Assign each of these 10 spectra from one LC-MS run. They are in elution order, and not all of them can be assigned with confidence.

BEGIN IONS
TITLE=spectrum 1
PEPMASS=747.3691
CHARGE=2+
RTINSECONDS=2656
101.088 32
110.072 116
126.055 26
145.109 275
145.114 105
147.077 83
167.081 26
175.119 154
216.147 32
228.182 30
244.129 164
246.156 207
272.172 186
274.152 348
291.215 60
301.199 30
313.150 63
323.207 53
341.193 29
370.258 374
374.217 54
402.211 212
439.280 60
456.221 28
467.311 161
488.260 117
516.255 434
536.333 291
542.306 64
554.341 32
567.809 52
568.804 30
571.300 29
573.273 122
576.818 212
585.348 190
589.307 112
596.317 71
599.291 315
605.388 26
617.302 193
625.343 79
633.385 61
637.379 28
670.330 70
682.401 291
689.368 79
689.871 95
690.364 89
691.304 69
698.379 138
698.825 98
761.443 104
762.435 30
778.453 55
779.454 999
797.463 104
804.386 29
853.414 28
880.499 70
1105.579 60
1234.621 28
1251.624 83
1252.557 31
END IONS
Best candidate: [iTRAQ4plex]-EQNTPPK[iTRAQ4plex]S[Phospho]PQ
ID confidence: confident
Other candidates: none found
Matched intensity: 65%
Protein: La-related protein 4B (Larp4b, Q6A0A2)
Measured neutral mass: 1492.724 Da
Residues whose order the peaks leave open: P5-K7
Identified fragments:
- 779.454: y6-H3PO4
- 516.255: b3
- 370.258: internal-PK[iTRAQ4plex]
- 274.152: b1
- 599.291: b4-H2O
- 682.401: y5-H3PO4
- 145.109: intact tag
- 402.211: b2
- 576.818: b8-H3PO4++
- 246.156: a1
- 617.302: b4
- 585.348: y4-H3PO4
- 244.129: y2
- 467.311: internal-PPK[iTRAQ4plex]
- 698.379: parent-H3PO4++
- 488.260: a3
- 589.307: a4
- 147.077: y1
- 625.343: b9-H3PO4++
- 880.499: y7-H3PO4
- 542.306: b7++
- 313.150: y3-H3PO4
- 374.217: a2

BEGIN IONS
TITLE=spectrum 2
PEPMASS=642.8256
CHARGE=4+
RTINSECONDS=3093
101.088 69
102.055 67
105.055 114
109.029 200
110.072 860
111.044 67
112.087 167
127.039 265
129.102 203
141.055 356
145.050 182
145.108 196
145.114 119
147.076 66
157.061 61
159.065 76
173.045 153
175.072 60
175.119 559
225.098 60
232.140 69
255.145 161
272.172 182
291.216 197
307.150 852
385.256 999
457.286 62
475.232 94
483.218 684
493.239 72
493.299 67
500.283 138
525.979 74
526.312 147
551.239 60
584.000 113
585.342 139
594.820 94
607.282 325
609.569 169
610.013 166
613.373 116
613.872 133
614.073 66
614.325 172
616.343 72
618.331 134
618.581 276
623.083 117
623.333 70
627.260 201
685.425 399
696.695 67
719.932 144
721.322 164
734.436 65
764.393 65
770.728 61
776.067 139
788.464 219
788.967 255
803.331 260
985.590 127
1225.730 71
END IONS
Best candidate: [iTRAQ4plex]-SSSSNNSSHS[Phospho]PK[iTRAQ4plex]VK[iTRAQ4plex]EDLPR
ID confidence: confident
Other candidates: none found
Matched intensity: 48%
Protein: Sphingosine 1-phosphate receptor 3 (S1pr3, Q9Z0U9)
Measured neutral mass: 2567.273 Da
Residues whose order the peaks leave open: S7-S10, P11-E15
Identified fragments:
- 385.256: y3
- 110.072: immonium H
- 175.119: y1
- 685.425: y9++
- 607.282: b5
- 618.581: parent-H3PO4++++ 13C
- 788.967: y11-H3PO4++ 13C
- 788.464: y11-H3PO4++
- 145.108: intact tag
- 272.172: y2
- 112.087: immonium R-NH3
- 721.322: b6
- 255.145: y2-NH3
- 719.932: y10-H3PO4++
- 500.283: y4
- 618.331: parent-H3PO4++++
- 985.590: internal-PK[iTRAQ4plex]VK[iTRAQ4plex]ED
- 475.232: b4-H2O
- 493.239: b4
- 616.343: internal-VK[iTRAQ4plex]ED
- 232.140: b1
- 102.055: immonium E
- 457.286: y9+++
- 551.239: b10-H3PO4++

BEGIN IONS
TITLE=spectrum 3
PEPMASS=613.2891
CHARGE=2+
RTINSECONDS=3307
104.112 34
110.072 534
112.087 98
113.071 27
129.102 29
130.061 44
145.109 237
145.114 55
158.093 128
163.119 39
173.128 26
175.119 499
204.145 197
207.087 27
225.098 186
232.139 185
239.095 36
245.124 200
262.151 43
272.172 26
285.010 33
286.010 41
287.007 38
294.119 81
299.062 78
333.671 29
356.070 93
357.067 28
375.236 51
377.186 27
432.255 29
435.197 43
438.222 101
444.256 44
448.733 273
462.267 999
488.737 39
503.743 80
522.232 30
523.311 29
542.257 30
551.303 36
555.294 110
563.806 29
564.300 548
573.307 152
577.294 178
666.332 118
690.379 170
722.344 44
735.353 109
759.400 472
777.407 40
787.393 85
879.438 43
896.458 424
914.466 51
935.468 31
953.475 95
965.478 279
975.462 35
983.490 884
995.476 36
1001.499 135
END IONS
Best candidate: [iTRAQ4plex]-SHS[Phospho]LDSLSR
ID confidence: confident
Other candidates: none found
Matched intensity: 63%
Protein: Coiled-coil domain-containing protein 177 (Ccdc177, Q3UHB8)
Measured neutral mass: 1224.564 Da
Residues whose order the peaks leave open: H2-S3
Identified fragments:
- 462.267: y4
- 564.300: parent-H3PO4++
- 110.072: immonium H
- 175.119: y1
- 759.400: y7-H3PO4
- 896.458: y8-H3PO4
- 448.733: y8-H3PO4++
- 145.109: intact tag
- 245.124: y2-NH3
- 204.145: a1
- 232.139: b1
- 577.294: y5
- 690.379: y6
- 158.093: y1-NH3
- 666.332: b5-H3PO4
- 438.222: b3-H3PO4
- 112.087: immonium R-NH3
- 953.475: b8-H3PO4
- 375.236: y3
- 444.256: y4-H2O
- 262.151: y2
- 551.303: b4-H3PO4
- 333.671: b5-H3PO4++
- 377.186: b6-H3PO4++

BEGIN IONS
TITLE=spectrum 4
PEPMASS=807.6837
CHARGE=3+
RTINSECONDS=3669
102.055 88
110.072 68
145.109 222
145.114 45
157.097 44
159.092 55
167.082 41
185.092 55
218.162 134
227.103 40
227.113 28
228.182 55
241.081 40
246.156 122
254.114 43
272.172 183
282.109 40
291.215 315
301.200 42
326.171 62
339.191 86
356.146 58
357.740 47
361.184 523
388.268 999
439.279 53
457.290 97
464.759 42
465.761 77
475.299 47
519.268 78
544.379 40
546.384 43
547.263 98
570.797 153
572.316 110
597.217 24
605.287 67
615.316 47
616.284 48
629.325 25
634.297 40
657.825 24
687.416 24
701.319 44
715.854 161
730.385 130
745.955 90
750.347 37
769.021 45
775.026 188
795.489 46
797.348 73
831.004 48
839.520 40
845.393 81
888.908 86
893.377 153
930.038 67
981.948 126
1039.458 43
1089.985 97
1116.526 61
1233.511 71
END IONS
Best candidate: [iTRAQ4plex]-TDWSSGDASRPSSDSADS[Phospho]PK[iTRAQ4plex]
ID confidence: tentative
Other candidates: [iTRAQ4plex]-TDWSSGDASRPSSDS[Phospho]ADSPK[iTRAQ4plex] - tentative
Protein: Rho guanine nucleotide exchange factor 12 (Arhgef12, Q8R4H2)
Measured neutral mass: 2420.029 Da
Identified fragments (best match):
- 388.268: y2
- 361.184: b2
- 291.215: y1
- 145.109: intact tag
- 775.026: parent-H3PO4+++
- 715.854: y13-H3PO4++
- 893.377: b7
- 218.162: a1
- 730.385: y6-H3PO4
- 981.948: y18-H3PO4++
- 246.156: b1
- 572.316: y4-H3PO4
- 547.263: b3
- 457.290: y3-H3PO4
- 888.908: y17-H3PO4++
- 845.393: y16-H3PO4++
- 519.268: a3
- 797.348: b14++
- 1116.526: y10-H3PO4
- 159.092: immonium W
- 185.092: internal-PS
- 616.284: b4-H2O
- 157.097: internal-PS-CO
- 1039.458: y19-H3PO4++
- 167.082: internal-PS-H2O
- 634.297: b4

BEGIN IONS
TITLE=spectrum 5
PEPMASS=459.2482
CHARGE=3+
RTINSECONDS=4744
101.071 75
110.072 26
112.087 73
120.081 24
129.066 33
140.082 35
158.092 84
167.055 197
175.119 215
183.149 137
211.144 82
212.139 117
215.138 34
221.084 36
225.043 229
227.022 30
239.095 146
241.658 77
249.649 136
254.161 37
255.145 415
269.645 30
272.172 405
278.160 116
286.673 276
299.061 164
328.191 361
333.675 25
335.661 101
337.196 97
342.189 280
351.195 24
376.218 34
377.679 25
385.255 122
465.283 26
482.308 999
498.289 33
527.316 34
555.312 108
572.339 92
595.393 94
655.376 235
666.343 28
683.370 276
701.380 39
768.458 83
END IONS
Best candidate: [iTRAQ4plex]-RAGS[Phospho]GQLPLPR
ID confidence: confident
Other candidates: none found
Matched intensity: 61%
Protein: Protein WWC2 (Wwc2, Q6NXJ0)
Measured neutral mass: 1374.723 Da
Residues whose order the peaks leave open: R1-G3, S4-Q6
Identified fragments:
- 482.308: y4
- 255.145: y2-NH3
- 272.172: y2
- 342.189: b6-H3PO4++
- 683.370: b6-H3PO4
- 175.119: y1
- 183.149: internal-LP-CO
- 249.649: b4-H3PO4++
- 385.255: y3
- 278.160: b5-H3PO4++
- 555.312: b5-H3PO4
- 595.393: y5
- 158.092: y1-NH3
- 211.144: internal-LP
- 241.658: y4++
- 101.071: immonium Q
- 112.087: immonium R-NH3
- 254.161: y2-H2O
- 215.138: b3++
- 498.289: b4-H3PO4
- 129.066: internal-AG
- 465.283: y4-NH3

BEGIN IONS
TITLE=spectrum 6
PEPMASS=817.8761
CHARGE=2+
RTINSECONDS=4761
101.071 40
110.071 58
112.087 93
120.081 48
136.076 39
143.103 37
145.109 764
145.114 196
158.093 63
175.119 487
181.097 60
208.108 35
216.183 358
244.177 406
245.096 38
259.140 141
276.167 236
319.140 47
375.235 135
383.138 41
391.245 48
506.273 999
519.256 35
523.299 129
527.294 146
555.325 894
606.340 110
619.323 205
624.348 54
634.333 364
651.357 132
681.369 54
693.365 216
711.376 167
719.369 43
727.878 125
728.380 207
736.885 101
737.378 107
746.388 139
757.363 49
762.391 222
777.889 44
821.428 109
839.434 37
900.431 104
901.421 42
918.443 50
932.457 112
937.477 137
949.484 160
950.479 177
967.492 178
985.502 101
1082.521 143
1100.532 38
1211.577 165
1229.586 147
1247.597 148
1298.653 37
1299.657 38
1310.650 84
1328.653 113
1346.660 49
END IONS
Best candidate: [iTRAQ4plex]-VFDQQSS[Phospho]PM[Oxidation]VTR
ID confidence: fairly confident
Other candidates: [iTRAQ4plex]-VFDQQS[Phospho]SPM[Oxidation]VTR - doubtful
Matched intensity: 56%
Protein: Phosphatidylinositol 3,4,5-trisphosphate 5-phosphatase 2 (Inppl1, Q6P549)
Measured neutral mass: 1633.738 Da
Residues whose order the peaks leave open: S6-S7, P8-M9
Identified fragments (best match):
- 506.273: b3
- 555.325: y5-CH4SO
- 145.109: intact tag
- 175.119: y1
- 244.177: b1
- 634.333: b4
- 216.183: a1
- 276.167: y2
- 762.391: b5
- 619.323: y5
- 259.140: y2-NH3
- 375.235: y3
- 606.340: a4
- 112.087: immonium R-NH3
- 158.093: y1-NH3
- 918.443: b7-H3PO4
- 120.081: immonium F
- 391.245: b2
- 101.071: immonium Q

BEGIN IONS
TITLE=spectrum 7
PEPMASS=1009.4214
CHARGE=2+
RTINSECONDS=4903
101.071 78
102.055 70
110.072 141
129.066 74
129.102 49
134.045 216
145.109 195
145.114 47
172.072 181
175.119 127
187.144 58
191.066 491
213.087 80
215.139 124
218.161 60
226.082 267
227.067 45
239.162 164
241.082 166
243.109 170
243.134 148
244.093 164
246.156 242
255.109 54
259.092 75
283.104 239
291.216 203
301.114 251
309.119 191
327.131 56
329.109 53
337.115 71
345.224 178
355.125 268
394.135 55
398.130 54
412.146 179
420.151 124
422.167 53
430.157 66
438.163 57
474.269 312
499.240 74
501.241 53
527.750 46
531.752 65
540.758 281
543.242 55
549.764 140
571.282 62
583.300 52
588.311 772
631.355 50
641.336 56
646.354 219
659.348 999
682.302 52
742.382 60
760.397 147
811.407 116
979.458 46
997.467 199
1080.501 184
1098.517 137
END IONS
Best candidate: [iTRAQ4plex]-TVENATSGET[Phospho]LEENGAGD
ID confidence: tentative
Other candidates: [iTRAQ4plex]-TVENATS[Phospho]GETLEENGAGD - doubtful
Protein: Proliferation-associated protein 2G4 (Pa2g4, P50580)
Measured neutral mass: 2016.828 Da
Identified fragments (best match):
- 659.348: b5
- 588.311: b4
- 191.066: y2
- 474.269: b3
- 301.114: y4-H2O
- 246.156: b1
- 134.045: y1
- 145.109: intact tag
- 172.072: internal-NG
- 345.224: b2
- 243.109: internal-NGA
- 241.082: internal-EE-H2O
- 244.093: y3-H2O
- 243.134: internal-LE
- 760.397: b6
- 215.139: internal-LE-CO
- 101.071: internal-GA-CO
- 259.092: internal-EE
- 129.066: internal-GA
- 102.055: immonium E
- 430.157: internal-EENG
- 571.282: b4-NH3
- 218.161: a1
- 742.382: b6-H2O
- 641.336: b5-H2O
- 631.355: a5

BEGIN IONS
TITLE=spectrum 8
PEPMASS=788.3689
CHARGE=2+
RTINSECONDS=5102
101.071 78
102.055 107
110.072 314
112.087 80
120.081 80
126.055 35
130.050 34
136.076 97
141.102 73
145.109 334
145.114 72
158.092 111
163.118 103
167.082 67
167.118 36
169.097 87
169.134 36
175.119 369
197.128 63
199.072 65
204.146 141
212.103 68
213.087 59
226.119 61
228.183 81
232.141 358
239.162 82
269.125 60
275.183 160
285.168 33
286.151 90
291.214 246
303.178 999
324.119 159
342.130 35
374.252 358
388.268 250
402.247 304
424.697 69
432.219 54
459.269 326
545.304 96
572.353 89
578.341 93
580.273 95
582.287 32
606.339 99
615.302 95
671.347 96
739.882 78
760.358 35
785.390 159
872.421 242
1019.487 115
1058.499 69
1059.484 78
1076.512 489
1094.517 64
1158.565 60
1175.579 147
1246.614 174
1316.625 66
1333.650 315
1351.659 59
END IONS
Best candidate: [iTRAQ4plex]-SAVGFSNGS[Phospho]LEQR
ID confidence: confident
Other candidates: none found
Matched intensity: 63%
Protein: G-protein coupled receptor family C group 5 member B (Gprc5b, Q923Z0)
Measured neutral mass: 1574.723 Da
Residues whose order the peaks leave open: S6-S9, E11-Q12
Identified fragments:
- 303.178: b2
- 1076.512: y10-H3PO4
- 175.119: y1
- 232.141: b1
- 374.252: a3
- 145.109: intact tag
- 459.269: b4
- 402.247: b3
- 872.421: y8-H3PO4
- 1246.614: y12-H3PO4
- 275.183: a2
- 785.390: y7-H3PO4
- 1175.579: b11-H3PO4
- 204.146: a1
- 1019.487: y9-H3PO4
- 158.092: y1-NH3
- 102.055: immonium E
- 606.339: b5
- 671.347: y6-H3PO4
- 545.304: y4
- 578.341: a5
- 286.151: y2-NH3
- 120.081: immonium F
- 112.087: immonium R-NH3
- 101.071: immonium Q
- 432.219: y3
- 285.168: b2-H2O

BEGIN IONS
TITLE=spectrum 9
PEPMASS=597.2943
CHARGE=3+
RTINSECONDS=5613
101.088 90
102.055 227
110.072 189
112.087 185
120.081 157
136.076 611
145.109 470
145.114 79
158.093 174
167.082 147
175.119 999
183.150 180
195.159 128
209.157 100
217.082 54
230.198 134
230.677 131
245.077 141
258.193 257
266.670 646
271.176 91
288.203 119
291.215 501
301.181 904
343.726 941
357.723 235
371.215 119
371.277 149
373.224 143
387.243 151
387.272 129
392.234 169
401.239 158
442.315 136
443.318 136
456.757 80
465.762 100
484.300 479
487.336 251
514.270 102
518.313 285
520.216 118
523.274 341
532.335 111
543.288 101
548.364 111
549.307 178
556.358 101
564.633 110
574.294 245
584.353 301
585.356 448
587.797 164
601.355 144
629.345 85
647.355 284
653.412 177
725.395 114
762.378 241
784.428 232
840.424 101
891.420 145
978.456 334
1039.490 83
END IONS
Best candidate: [iTRAQ4plex]-K[iTRAQ4plex]DS[Phospho]ISEDEMVLR
ID confidence: confident
Other candidates: none found
Matched intensity: 47%
Protein: WD and tetratricopeptide repeats protein 1 (Wdtc1, Q80ZK9)
Measured neutral mass: 1788.861 Da
Residues whose order the peaks leave open: S3-I4
Identified fragments:
- 175.119: y1
- 301.181: b3-H3PO4++
- 266.670: b2++
- 145.109: intact tag
- 523.274: b7-H3PO4++
- 978.456: y8
- 518.313: y4
- 647.355: y5
- 762.378: y6
- 357.723: b4-H3PO4++
- 102.055: immonium E
- 112.087: immonium R-NH3
- 158.093: y1-NH3
- 587.797: b8-H3PO4++
- 401.239: b5-H3PO4++
- 891.420: y7
- 601.355: b3-H3PO4
- 245.077: internal-ED
- 387.272: y3
- 288.203: y2
- 532.335: b2
- 564.633: parent-H3PO4+++
- 465.762: b6-H3PO4++
- 209.157: b1++
- 271.176: y2-NH3
- 629.345: y5-H2O
- 217.082: internal-SE

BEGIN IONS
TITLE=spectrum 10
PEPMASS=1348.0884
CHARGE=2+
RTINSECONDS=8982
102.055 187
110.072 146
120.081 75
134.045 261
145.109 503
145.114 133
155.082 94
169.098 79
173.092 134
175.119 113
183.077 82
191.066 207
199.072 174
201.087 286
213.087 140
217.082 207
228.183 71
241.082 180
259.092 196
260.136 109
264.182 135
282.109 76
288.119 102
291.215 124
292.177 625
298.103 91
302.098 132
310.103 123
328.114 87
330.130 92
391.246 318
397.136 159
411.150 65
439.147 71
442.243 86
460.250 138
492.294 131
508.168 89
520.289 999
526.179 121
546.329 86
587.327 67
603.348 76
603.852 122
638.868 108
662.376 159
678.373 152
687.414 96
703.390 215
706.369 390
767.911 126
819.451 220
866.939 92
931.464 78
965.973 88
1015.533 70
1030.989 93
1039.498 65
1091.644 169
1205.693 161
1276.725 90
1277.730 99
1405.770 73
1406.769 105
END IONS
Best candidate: [iTRAQ4plex]-FVEWLK[iTRAQ4plex]NAEEES[Phospho]ESEAEEGD
ID confidence: fairly confident
Other candidates: none found
Matched intensity: 68%
Protein: eIF5-mimic protein 2 (Bzw1, Q9CQC6)
Measured neutral mass: 2694.162 Da
Residues whose order the peaks leave open: E11-E18
Identified fragments:
- 520.289: b3
- 292.177: b1
- 145.109: intact tag
- 706.369: b4
- 391.246: b2
- 201.087: internal-AE
- 134.045: y1
- 819.451: b5
- 191.066: y2
- 217.082: internal-ES
- 259.092: internal-EE
- 102.055: immonium E
- 241.082: internal-EE-H2O
- 199.072: internal-ES-H2O
- 1091.644: b6
- 1205.693: b7
- 678.373: a4
- 264.182: a1
- 173.092: internal-AE-CO
- 302.098: y3-H2O
- 492.294: a3
- 767.911: b10++
- 1406.769: b9 13C
- 288.119: internal-SEA
- 1277.730: b8 13C
- 866.939: b12-H3PO4++
- 330.130: internal-AEE
- 1276.725: b8
- 183.077: internal-AE-H2O
- 931.464: b13-H3PO4++
- 120.081: immonium F
- 1405.770: b9
- 587.327: internal-K[iTRAQ4plex]NAE
- 1039.498: b15-H3PO4++

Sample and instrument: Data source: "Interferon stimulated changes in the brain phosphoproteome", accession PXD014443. Organism(s): Mus musculus. Recorded for this sample: material: primary astrocytes; extract: singly phosphorylated peptides; fraction: 2. The peptides result from digestion with trypsin. Spectra were acquired on Q Exactive.